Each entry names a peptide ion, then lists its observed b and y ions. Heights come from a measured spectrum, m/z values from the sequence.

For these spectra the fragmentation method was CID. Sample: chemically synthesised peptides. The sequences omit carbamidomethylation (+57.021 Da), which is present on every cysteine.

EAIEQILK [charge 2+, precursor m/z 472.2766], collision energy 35
147.113	44	y1
201.087	7	b2
251.173	2	y4^2
260.197	46	y2
314.171	4	b3
315.695	2	y5^2
372.237	55	y6^2
373.281	42	y3
407.755	2	y7^2
443.214	3	b4
501.340	75	y4
571.272	1	b5
630.382	100	y5
684.356	3	b6
743.466	18	y6
797.440	7	b7

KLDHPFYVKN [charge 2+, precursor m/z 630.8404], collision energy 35
242.186	5	b2
261.156	12	y2
296.166	4	b5^2
357.213	22	b3
360.224	8	y3
369.700	4	b6^2
384.208	3	y6^2
451.232	7	b7^2
452.737	5	y7^2
494.272	43	b4
500.766	29	b8^2
510.251	12	y8^2
523.287	11	y4
564.814	89	b9^2
566.793	16	y9^2
591.325	8	b5
670.356	7	y5
738.393	17	b6
767.409	36	y6
901.457	25	b7
904.468	32	y7
1000.525	100	b8
1019.495	30	y8
1128.620	16	b9
1132.579	7	y9

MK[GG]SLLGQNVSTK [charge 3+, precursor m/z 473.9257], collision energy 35
147.113	8	y1
187.596	1	b2^2
217.634	5	y4^2
231.112	7	b3^2
248.160	11	y2
274.656	9	y5^2
335.193	82	y3
338.685	26	y6^2
344.197	61	b5^2
367.196	82	y7^2
372.707	24	b6^2
374.186	29	b2
423.738	27	y8^2
434.261	34	y4
436.737	65	b7^2
461.218	17	b3
480.280	3	y9^2
493.758	36	b8^2
523.796	21	y10^2
543.292	62	b9^2
548.304	100	y5
574.302	49	b4
586.808	39	b10^2
637.332	20	b11^2
644.865	20	y11^2
676.362	33	y6
687.386	86	b5
733.384	80	y7
744.407	17	b6
846.468	4	y8
872.466	6	b7
986.509	2	b8

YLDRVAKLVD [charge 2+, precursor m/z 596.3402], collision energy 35
233.113	8	y2
277.155	5	b2
324.179	2	b5^2
346.197	3	y3
392.182	3	b3
400.753	9	y7^2
423.745	11	b7^2
458.267	4	y8^2
474.292	8	y4
480.287	85	b8^2
514.809	2	y9^2
529.821	100	b9^2
545.329	4	y5
548.283	9	b4
644.398	2	y6
647.351	8	b5
718.388	44	b6
800.499	4	y7
846.483	58	b7
915.526	6	y8
959.567	21	b8

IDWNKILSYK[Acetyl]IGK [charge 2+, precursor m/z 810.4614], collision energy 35
317.218	9	y3
415.198	4	b3
487.324	15	y4
529.241	11	b4
546.345	5	y9^2
603.366	5	y10^2
650.387	16	y5
652.356	2	b10^2
657.336	14	b5
696.406	100	y11^2
708.898	2	b11^2
737.419	68	y6
753.919	20	y12^2
770.420	48	b6
850.503	96	y7
883.504	34	b7
963.587	86	y8
970.536	9	b8
1091.682	23	y9
1133.599	10	b9
1205.725	14	y10
1303.704	13	b10
1391.805	2	y11
1416.789	15	b11
1473.810	4	b12

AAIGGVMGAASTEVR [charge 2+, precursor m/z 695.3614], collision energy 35
256.166	3	b3
274.187	10	y2
313.187	5	b4
367.196	2	y7^2
370.208	5	b5
395.706	2	y8^2
403.230	12	y3
461.227	2	y9^2
469.277	29	b6
504.278	31	y4
510.761	4	y10^2
539.271	6	y11^2
567.782	9	y12^2
591.310	50	y5
600.317	51	b7
624.324	45	y13^2
657.339	18	b8
659.843	12	y14^2
662.347	66	y6
728.376	25	b9
733.384	27	y7
790.405	100	y8
799.413	38	b10
886.445	21	b11
921.446	97	y9
987.493	6	b12
1020.514	11	y10
1077.536	15	y11
1116.535	8	b13
1134.557	22	y12
1215.604	13	b14

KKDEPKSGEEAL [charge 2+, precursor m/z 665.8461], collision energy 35
257.197	8	b2
367.190	1	y7^2
372.224	12	b3
407.227	1	b7^2
480.238	2	y9^2
500.259	7	b9^2
501.267	31	b4
564.780	36	b10^2
598.320	9	b5
600.299	100	b11^2
601.799	77	y11^2
605.278	15	y6
726.414	23	b6
733.373	3	y7
813.446	6	b7
830.425	78	y8
959.468	31	y9
999.511	16	b9
1074.495	44	y10
1128.553	7	b10
1202.590	9	y11

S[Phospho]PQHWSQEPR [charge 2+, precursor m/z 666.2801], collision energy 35
272.172	38	y2
393.117	3	b3
401.214	6	y3
401.696	1	y6^2
470.225	67	y7^2
529.273	5	y4
530.176	8	b4
530.698	1	b8^2
534.255	25	y8^2
582.781	100	y9^2
616.305	37	y5
716.255	6	b5
802.384	26	y6
803.287	12	b6
931.346	3	b7
939.443	73	y7
1060.388	16	b8

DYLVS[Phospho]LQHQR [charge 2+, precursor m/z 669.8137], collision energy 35
279.098	27	b2
303.178	11	y2
392.182	38	b3
424.692	2	y6^2
440.236	22	y3
474.227	8	y7^2
491.250	12	b4
518.729	1	b8^2
530.769	18	y8^2
568.295	26	y4
582.758	3	b9^2
612.300	100	y9^2
658.248	4	b5
681.379	16	y5
771.332	3	b6
848.377	48	y6
899.391	2	b7
947.446	13	y7
1036.450	5	b8
1060.530	2	y8
1164.509	5	b9

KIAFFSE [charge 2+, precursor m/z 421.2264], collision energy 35
148.060	29	y1
235.092	79	y2
242.186	13	b2
313.223	38	b3
347.700	6	b6^2
382.161	52	y3
460.292	57	b4
529.229	44	y4
600.266	22	y5
607.360	100	b5
694.392	75	b6

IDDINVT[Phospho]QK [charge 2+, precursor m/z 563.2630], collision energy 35
229.118	26	b2
275.171	5	y2
344.145	37	b3
391.694	1	y6^2
449.208	3	y7^2
456.185	100	y3
457.229	38	b4
506.721	7	y8^2
555.254	18	y4
571.272	10	b5
669.297	68	y5
670.341	67	b6
782.381	18	y6
897.408	66	y7
979.413	2	b8
1012.435	21	y8